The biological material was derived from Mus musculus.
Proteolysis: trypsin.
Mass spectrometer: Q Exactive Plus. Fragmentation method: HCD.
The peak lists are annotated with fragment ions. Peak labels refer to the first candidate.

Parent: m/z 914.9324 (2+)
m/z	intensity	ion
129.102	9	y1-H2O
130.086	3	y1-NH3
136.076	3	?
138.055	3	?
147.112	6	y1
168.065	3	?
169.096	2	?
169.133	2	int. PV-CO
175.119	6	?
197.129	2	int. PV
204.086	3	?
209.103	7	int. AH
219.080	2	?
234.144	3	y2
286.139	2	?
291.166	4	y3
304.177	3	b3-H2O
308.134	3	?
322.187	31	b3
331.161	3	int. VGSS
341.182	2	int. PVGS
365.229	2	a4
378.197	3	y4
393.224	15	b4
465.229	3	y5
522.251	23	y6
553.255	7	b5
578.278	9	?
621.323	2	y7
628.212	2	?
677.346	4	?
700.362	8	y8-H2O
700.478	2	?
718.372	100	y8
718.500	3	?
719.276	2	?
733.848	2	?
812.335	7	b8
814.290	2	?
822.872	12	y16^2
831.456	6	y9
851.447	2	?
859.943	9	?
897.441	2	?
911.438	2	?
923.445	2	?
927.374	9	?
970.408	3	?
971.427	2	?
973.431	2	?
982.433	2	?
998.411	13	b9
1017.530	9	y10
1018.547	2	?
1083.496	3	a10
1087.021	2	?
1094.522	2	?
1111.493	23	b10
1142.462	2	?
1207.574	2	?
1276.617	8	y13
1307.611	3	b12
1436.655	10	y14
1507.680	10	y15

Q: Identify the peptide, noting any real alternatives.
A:
* LAHAC[Carbamidomethyl]GSDWIPVGSSGSK: 99%